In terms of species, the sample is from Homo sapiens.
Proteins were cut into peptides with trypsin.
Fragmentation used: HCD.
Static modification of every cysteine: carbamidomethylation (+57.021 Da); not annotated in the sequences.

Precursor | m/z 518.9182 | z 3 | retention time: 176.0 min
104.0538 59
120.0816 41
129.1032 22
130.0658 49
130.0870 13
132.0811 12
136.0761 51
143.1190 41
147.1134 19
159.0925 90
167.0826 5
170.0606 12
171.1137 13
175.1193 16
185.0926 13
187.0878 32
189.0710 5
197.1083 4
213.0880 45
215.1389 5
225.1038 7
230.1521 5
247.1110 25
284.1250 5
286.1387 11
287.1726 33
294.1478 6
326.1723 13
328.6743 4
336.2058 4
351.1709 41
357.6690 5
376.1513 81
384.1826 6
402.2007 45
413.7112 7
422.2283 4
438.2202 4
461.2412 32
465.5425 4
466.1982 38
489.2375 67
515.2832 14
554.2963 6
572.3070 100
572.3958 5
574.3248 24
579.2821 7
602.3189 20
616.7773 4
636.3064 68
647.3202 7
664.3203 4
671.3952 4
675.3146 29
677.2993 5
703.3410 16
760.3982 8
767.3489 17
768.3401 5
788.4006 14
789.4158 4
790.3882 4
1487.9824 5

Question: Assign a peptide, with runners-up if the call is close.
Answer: IPDYLWMGLDGM[Oxidation]K
Est. probability: 99%

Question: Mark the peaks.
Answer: 104.0538 = imm(M); 129.1032 = y1-H2O; 130.0870 = y1-NH3; 136.0761 = imm(Y); 147.1134 = y1; 159.0925 = imm(W); 230.1521 = y2-CH4SO; 286.1387 = internal-GLD; 287.1726 = y3-CH4SO; 294.1478 = y2; 326.1723 = b3; 351.1709 = y3; 376.1513 = internal-PDY; 402.2007 = y4-CH4SO; 461.2412 = a4; 466.1982 = y4; 489.2375 = b4; 515.2832 = y5-CH4SO; 572.3070 = y6-CH4SO; 574.3248 = a5; 579.2821 = y5; 602.3189 = b5; 636.3064 = y6; 675.3146 = internal-PDYLW; 767.3489 = y7; 788.4006 = b6

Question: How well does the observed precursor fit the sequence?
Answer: With a calculated m/z of 518.9159, the error comes to +4.5 ppm.

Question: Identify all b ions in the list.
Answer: b3, b4, b5 and b6.

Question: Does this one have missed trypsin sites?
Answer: No.